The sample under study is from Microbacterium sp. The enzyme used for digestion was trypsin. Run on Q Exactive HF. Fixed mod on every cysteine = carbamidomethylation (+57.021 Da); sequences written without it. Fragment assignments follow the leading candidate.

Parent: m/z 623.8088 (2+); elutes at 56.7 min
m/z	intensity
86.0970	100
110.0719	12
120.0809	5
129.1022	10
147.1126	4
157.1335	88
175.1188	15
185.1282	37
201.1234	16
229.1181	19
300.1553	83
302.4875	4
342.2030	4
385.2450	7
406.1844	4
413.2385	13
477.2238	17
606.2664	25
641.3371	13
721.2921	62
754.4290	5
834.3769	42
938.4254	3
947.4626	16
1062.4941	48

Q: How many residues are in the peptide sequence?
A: It contains 11 residues.

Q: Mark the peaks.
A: imm. L/I = 86.0970, a2 = 157.1335, y1 = 175.1188, b2 = 185.1282, ID-CO internal = 201.1234, ID internal = 229.1181, b3 = 300.1553, IDL internal = 342.2030, a4 = 385.2450, y3 = 406.1844, b4 = 413.2385, y4 = 477.2238, y5 = 606.2664, y6 = 721.2921, y7 = 834.3769, y8 = 947.4626, y9 = 1062.4941

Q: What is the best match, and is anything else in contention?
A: AIDLIDEACAR
Confidence: very strong, 99%

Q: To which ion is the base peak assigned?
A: m/z 86.0970: imm. L/I, the immonium ion of leucine or isoleucine.

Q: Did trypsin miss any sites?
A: The peptide contains none.

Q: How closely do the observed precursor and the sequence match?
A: The m/z calculates to 623.8084, so the error is +0.6 ppm.